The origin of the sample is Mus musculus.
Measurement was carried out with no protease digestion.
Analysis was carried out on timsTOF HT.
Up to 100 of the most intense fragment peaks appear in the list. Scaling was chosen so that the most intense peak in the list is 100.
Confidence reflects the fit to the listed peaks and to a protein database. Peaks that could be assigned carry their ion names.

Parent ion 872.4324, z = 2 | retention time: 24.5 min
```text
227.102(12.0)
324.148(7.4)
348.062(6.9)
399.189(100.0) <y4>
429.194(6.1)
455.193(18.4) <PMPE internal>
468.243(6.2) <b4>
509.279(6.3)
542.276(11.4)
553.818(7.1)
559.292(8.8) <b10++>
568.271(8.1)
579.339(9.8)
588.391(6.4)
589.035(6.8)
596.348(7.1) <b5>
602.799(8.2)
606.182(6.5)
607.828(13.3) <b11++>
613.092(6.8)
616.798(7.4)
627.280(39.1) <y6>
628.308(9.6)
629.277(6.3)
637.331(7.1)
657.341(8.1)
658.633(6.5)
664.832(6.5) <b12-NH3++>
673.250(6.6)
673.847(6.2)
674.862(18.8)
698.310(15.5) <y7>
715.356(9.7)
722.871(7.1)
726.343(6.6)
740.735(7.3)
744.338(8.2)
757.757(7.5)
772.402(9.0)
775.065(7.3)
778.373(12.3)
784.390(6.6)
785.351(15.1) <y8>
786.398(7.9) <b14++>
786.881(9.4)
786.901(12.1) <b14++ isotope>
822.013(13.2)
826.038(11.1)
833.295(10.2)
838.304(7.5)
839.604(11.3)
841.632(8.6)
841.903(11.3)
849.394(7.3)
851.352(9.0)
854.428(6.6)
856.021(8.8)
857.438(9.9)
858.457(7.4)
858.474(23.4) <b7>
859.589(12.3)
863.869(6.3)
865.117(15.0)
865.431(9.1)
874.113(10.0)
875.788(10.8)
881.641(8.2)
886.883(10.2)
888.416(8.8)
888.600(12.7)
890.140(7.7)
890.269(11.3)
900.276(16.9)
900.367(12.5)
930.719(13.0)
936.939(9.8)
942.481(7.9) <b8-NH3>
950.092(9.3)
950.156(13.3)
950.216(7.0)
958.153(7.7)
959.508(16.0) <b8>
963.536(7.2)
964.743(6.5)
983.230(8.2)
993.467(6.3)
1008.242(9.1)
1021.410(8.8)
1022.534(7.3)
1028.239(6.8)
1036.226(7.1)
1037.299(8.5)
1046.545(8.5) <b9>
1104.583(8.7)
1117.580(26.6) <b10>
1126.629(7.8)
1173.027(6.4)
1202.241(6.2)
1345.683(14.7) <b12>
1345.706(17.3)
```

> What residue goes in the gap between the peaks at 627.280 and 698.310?
Taking the difference yields 71.030, in agreement with alanine (A), residue mass 71.037.

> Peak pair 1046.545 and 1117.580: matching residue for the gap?
The gap comes to 71.035. The residue that fits is alanine (A), residue mass 71.037.

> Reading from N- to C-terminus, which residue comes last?
G = glycine.

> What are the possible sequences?
LPQEKYVTSAPMPEPG
Certainty: very strong
Competing matches: none found

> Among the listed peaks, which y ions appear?
y4, y6, y7 and y8.